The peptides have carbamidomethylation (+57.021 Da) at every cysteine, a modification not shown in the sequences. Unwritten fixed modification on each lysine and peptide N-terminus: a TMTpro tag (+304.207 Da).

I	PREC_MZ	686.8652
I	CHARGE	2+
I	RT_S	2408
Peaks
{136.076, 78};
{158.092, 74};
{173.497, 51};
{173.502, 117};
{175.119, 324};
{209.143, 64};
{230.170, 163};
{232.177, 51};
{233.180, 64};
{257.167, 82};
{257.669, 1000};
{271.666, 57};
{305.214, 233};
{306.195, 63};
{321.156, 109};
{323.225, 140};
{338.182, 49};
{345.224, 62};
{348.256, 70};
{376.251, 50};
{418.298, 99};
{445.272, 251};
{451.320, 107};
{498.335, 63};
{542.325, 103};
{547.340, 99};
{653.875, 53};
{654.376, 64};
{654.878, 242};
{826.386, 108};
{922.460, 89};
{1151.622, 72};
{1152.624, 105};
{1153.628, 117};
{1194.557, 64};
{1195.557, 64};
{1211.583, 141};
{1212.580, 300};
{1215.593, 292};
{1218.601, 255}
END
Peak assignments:
m/z 175.12: y1
m/z 338.18: y2
m/z 826.39: y6
m/z 418.30: b1
m/z 547.34: b2
m/z 922.46: b5
m/z 158.09: y1-NH3
m/z 321.16: y2-NH3
m/z 136.08: immonium Y
m/z 305.21: cleaved tag
Proposed peptides: {"LECTNLYR": "99%"}
Formula: C53[13C]7H98N14[15N]2O18S
Theoretical neutral mass: 1371.7141 Da
Precursor error: +1.3 ppm
Explained intensity: 23%
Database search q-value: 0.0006
Protein's organism: Rattus norvegicus
Measured neutral mass: 1371.716 Da

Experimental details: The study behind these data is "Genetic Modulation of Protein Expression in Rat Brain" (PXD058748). The specimen is from Rattus norvegicus. Conditions of this sample: material: whole brain. Protein digestion was performed with trypsin. How were the spectra acquired? On Orbitrap Fusion, using HCD.